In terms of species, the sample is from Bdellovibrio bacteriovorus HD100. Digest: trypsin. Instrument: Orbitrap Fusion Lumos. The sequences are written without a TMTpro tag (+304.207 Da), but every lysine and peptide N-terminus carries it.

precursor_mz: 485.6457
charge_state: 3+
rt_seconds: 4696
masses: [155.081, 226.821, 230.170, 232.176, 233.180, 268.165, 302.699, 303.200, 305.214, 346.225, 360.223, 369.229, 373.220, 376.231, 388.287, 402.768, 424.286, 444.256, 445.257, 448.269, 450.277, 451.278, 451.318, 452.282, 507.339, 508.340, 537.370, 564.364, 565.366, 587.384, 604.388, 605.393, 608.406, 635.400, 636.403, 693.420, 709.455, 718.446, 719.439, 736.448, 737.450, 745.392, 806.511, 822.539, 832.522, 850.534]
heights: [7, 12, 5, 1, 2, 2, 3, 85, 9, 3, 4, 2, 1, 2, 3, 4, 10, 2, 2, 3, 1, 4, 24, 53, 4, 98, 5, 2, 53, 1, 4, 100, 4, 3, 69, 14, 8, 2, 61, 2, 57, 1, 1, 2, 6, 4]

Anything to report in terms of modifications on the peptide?
No reportable modification.

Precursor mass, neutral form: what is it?
Applying (m/z − 1.00728) × 3 yields 1453.915 Da.

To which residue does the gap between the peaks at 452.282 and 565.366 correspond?
Measured gap 113.084 versus residue mass 113.084: a match to leucine or isoleucine (L/I).

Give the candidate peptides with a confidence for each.
FLATLPGK - very strong

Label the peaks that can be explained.
605.39 (y3), 508.34 (y2), 303.20 (y3^2), 636.40 (b3), 719.44 (b4-H2O), 737.45 (b4), 565.37 (b2), 452.28 (b1), 451.32 (y1), 424.29 (a1), 305.21 (intact tag), 709.46 (a4), 155.08 (internal PG), 832.52 (b5-H2O), 537.37 (a2), 850.53 (b5), 608.41 (a3), 822.54 (a5), 268.17 (internal LPG), 587.38 (y3-H2O)

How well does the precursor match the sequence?
Calc. m/z 485.6457, error -0.1 ppm.